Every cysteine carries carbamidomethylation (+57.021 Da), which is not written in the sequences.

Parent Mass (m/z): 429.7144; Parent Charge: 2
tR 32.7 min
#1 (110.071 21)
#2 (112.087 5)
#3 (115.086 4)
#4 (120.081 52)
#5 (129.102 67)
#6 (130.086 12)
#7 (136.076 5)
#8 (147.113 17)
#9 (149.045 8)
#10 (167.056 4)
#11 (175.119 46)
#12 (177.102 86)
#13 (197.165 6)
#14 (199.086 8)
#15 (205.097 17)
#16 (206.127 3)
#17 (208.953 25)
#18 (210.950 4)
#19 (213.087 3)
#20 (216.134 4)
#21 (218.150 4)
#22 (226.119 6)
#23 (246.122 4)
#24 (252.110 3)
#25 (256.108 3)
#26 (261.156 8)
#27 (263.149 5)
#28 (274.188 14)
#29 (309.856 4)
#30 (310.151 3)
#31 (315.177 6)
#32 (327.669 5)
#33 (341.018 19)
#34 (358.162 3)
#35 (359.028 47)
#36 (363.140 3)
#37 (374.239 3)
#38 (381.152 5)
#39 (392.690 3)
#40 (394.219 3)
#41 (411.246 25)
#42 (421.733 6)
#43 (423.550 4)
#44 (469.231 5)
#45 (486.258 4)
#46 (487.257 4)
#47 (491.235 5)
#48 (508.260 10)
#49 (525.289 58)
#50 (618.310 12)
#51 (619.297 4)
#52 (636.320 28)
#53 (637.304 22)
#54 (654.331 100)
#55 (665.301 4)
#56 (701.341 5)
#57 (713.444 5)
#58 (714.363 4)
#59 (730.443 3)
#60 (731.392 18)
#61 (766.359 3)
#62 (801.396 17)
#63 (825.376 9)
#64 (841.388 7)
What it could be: {"GFENHVR": "99%"}
Elemental formula: C37H55N13O11
Precursor error: -0.2 ppm
Bonds covered: 6 of 6
Observed mass: 857.414 Da
Peak annotations: 110.07 is Imm-H, 112.09 is Imm-R-NH3, 120.08 is Imm-F, 175.12 is y1, 177.10 is a2, 205.10 is b2, 252.11 is internal NH, 263.15 is y4²⁺, 274.19 is y2, 327.67 is y5²⁺, 363.14 is internal ENH-H2O, 381.15 is internal ENH, 392.69 is y6-NH3²⁺, 394.22 is y3-NH3, 411.25 is y3, 508.26 is y4-NH3, 525.29 is y4, 636.32 is y5-H2O, 637.30 is y5-NH3, 654.33 is y5, 801.40 is y6

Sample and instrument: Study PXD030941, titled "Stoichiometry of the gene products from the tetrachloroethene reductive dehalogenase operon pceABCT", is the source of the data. Digestion enzyme: trypsin. Spectrometer: Orbitrap Exploris 480.